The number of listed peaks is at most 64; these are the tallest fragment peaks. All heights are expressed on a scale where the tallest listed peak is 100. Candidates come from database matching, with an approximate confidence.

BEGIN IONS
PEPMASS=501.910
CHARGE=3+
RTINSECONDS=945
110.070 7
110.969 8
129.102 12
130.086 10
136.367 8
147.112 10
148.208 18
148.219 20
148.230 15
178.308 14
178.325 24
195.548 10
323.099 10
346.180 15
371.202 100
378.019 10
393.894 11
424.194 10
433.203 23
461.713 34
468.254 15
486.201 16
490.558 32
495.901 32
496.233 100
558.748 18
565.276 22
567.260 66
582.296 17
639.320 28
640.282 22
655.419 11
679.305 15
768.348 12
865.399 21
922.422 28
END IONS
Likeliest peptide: RVDPNGPQHQC[Nethylmaleimide]K - 0.99
Elemental formula: C62H98N22O20S
Theoretical neutral mass: 1502.7048 Da
Cleavages seen: 8 of 11
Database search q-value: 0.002
Precursor neutral mass: 1502.708 Da
Fragment matches: y1 = 147.112, y4 = 640.282, y5 = 768.348, y6 = 865.399, y6²⁺ = 433.203, y7 = 922.422, y7²⁺ = 461.713, y9²⁺ = 567.260, b3 = 371.202, b4 = 468.254, b5 = 582.296, b6 = 639.320, b10²⁺ = 565.276, b11²⁺ = 679.305, y1-H2O = 129.102, y1-NH3 = 130.086, y3-NH3 = 486.201, y9-NH3²⁺ = 558.748, parent-H2O³⁺ = 495.901, parent-NH3³⁺ = 496.233, H immonium = 110.070

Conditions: Species in the dataset: Yarrowia lipolytica and Rhodotorula toruloides. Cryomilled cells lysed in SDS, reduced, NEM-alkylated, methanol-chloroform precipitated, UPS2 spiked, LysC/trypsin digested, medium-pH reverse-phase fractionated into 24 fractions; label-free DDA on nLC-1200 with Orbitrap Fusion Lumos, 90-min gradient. Conditions of this sample: strain: IFO0880; material: cells; method: label-free data-dependent acquisition, Orbitrap Fusion Lumos. Digestion was done with trypsin. The fragments were produced by HCD.